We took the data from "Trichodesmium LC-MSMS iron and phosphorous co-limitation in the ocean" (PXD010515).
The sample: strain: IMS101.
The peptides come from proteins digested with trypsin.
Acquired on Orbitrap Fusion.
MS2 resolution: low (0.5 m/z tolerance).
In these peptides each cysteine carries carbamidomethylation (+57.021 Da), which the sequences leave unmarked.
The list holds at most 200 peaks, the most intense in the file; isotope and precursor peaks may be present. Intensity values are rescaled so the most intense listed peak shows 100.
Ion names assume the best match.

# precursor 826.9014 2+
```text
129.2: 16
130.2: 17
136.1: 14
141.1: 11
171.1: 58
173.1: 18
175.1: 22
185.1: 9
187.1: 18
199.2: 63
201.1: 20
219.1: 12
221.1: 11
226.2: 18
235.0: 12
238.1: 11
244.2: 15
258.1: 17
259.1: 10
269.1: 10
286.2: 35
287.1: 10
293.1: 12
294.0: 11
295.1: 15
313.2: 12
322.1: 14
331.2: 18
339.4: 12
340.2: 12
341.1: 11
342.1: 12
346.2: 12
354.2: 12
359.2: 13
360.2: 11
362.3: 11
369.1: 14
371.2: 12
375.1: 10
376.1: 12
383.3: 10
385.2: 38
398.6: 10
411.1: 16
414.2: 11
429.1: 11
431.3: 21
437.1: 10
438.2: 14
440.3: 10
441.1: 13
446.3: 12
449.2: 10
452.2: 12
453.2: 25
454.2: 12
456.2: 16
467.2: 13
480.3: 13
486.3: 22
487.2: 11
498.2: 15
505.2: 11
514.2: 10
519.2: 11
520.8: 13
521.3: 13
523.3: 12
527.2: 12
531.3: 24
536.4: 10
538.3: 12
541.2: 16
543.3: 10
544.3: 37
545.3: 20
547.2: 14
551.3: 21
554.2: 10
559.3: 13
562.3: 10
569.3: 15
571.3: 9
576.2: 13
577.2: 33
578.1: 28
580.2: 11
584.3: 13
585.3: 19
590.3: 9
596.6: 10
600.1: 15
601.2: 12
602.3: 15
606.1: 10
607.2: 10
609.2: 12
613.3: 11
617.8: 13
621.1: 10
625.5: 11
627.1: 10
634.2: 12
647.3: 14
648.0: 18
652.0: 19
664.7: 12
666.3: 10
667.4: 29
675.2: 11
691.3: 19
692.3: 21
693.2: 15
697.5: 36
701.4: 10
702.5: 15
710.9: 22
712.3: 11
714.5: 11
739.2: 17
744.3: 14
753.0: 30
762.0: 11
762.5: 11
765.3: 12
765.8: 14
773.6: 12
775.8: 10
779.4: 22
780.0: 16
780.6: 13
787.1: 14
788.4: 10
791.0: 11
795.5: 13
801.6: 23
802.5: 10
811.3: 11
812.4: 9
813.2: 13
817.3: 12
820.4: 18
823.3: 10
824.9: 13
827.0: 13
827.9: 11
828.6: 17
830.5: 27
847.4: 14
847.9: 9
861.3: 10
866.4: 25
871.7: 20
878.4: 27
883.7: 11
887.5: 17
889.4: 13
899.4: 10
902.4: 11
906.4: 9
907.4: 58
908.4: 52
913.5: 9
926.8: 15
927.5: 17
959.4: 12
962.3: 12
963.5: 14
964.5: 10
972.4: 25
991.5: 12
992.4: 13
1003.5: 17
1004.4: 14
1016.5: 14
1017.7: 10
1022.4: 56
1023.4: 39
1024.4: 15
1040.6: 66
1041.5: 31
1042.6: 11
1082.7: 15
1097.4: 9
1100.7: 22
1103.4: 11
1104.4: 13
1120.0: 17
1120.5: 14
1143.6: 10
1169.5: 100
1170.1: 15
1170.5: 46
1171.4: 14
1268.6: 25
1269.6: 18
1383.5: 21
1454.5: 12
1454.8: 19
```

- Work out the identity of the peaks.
  171.1 -> a2, 175.1 -> y1, 199.2 -> b2, 359.2 -> y3, 385.2 -> b4, 559.3 -> y5-18, 577.2 -> y5, 613.3 -> b6-18, 820.4 -> y7, 907.4 -> y8, 1022.4 -> y9, 1023.4 -> y9+i, 1169.5 -> y10, 1268.6 -> y11, 1269.6 -> y11+i, 1383.5 -> y12

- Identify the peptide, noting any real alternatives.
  {"VVADVFDSNESMLAR": 0.99}

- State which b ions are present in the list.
  b2 and b4.

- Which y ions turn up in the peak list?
  y1, y3, y5, y7, y8, y9, y10, y11 and y12.

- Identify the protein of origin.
  Extracellular solute-binding protein, family 1 (Tery_2804, Q110U4), residues 59 to 73.

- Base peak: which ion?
  The ion at m/z 1169.5 is y10, corresponding to the last 10 residues (FDSNESMLAR), charge 1+.